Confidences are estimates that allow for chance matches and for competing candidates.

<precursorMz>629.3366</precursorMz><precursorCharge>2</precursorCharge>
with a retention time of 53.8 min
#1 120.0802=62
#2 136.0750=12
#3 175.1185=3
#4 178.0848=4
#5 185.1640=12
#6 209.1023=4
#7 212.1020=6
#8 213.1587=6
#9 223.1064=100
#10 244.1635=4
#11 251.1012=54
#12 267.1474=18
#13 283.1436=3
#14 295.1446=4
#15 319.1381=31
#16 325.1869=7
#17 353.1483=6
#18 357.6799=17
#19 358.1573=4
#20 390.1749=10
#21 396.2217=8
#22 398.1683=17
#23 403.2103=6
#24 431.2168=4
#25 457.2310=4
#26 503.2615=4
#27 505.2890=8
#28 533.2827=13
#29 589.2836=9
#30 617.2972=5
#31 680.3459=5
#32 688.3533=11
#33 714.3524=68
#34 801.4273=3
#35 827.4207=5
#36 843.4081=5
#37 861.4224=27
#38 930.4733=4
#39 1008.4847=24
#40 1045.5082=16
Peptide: VLDEIVWPMR
Est. probability: 90%
Molecular formula: C58H92N14O15S
Calculated mass: 1256.6587 Da
Intensity explained: 12%
Bonds covered: 7 of 9
Protein: Nuclear hormone receptor family member nhr-49 (nhr-49, O45666)
Position in protein: 310-319
Protein's organism: Caenorhabditis elegans
Neutral mass: 1256.659 Da
Peak identities: 175.1185 y1; 185.1640 a2; 213.1587 b2; 403.2103 y3; 457.2310 b4; 589.2836 y4; 688.3533 y5; 801.4273 y6; 930.4733 y7; 1045.5082 y8

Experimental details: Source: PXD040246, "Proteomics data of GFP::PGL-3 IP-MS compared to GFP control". Taxon: Caenorhabditis elegans. Conditions of this sample: material: embryos; treatment: heat stress (26 °C); extract: GFP-Trap immunoprecipitation. Cleavage enzyme: trypsin. Acquisition details: instrument Orbitrap Exploris 480, fragmentation HCD.